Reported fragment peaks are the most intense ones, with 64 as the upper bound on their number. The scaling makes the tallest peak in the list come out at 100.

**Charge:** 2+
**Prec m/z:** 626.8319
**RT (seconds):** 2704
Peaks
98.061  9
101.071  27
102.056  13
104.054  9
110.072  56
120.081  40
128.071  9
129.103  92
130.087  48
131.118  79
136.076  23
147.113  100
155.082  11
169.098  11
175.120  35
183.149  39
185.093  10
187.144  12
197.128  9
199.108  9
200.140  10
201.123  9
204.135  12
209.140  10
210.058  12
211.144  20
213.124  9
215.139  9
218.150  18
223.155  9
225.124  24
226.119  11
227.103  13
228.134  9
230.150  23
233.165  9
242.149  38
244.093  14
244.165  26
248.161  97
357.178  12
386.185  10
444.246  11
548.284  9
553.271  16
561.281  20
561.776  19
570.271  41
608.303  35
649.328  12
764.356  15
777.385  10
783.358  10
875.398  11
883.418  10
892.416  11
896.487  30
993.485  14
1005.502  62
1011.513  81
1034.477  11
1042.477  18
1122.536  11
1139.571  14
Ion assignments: 101.071 immonium Q, 129.103 y_1-H2O, 130.087 y_1-NH3, 136.076 immonium Y, 147.113 y_1, 225.124 b_2-NH3, 230.150 y_2-H2O, 242.149 b_2, 244.093 internal QD, 248.161 y_2, 357.178 b_3, 548.284 internal YRLD, 561.281 y_9-H2O^2+, 561.776 y_9-NH3^2+, 777.385 b_6, 896.487 y_7, 1005.502 b_8, 1011.513 y_8, 1122.536 y_9-NH3, 1139.571 y_9
Top candidate: LQDTYRLDTK
Posterior probability: 99%
Close rivals: none
Formula: C54H89N15O19
Mass error: +2.7 ppm
Bond coverage: 6 of 9

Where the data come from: The study's record names Caenorhabditis elegans and Homo sapiens. Proteolysis was carried out with trypsin. The peptide ions were fragmented by HCD; the mass spectrometer was Q Exactive HF.